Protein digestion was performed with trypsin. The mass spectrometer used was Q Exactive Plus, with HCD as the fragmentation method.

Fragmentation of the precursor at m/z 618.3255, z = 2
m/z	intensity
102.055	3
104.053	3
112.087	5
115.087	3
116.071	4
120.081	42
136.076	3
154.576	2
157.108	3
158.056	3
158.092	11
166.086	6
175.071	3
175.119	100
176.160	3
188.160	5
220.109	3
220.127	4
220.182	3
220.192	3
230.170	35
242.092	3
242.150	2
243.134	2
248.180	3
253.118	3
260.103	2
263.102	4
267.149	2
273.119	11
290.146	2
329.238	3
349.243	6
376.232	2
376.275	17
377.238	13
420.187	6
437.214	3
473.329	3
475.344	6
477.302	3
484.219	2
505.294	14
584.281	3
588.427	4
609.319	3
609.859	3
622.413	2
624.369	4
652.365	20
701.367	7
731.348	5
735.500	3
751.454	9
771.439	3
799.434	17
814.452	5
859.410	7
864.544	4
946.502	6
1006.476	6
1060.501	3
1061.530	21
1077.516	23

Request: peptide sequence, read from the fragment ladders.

For precursor m/z 618.3255 and charge 2+: neutral mass 1234.636 Da.

Here is the y series, read from the C-terminus and starting from water plus a proton (19.018):
y1 175.119: +156.101 = R
y2 290.146: +115.027 = D
y3 437.214: +147.068 = F
y4 584.281: +147.067 = F
y5 731.348: +147.067 = F
y6 859.410: +128.062 = Q
From the final y ion to the whole peptide (MH+): 376.23 = F with the terminal +229.16

Start at 1.007 (a proton) and follow the b series from the N-terminus:
b1 377.238: +376.231 = F with the terminal +229.16
b2 505.294: +128.056 = Q
b3 652.365: +147.071 = F
b4 799.434: +147.069 = F
b5 946.502: +147.068 = F
b6 1061.530: +115.028 = D
From the final b ion to the full peptide (MH+, water subtracted): 156.10 = R

Match = (+229.16)-FQFFFDR, mass (calc.) = 1234.634 Da.

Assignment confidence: 99%
Labelled peaks: 175.119 (y1 +R), 290.146 (y2 +D), 437.214 (y3 +F), 584.281 (y4 +F), 731.348 (y5 +F), 859.410 (y6 +Q), 377.238 (b1 +(+229.16)-F), 505.294 (b2 +Q), 652.365 (b3 +F), 799.434 (b4 +F), 946.502 (b5 +F), 1061.530 (b6 +D), 157.108 (y1-H2O), 158.092 (y1-NH3), 273.119 (y2-NH3), 420.187 (y3-NH3), 349.243 (a1), 477.302 (a2), 624.369 (a3), 771.439 (a4), 609.319 (parent-H2O++), 263.102 (internal FD), 112.087 (R-NH3 immonium), 120.081 (F immonium), 230.170 (intact tag)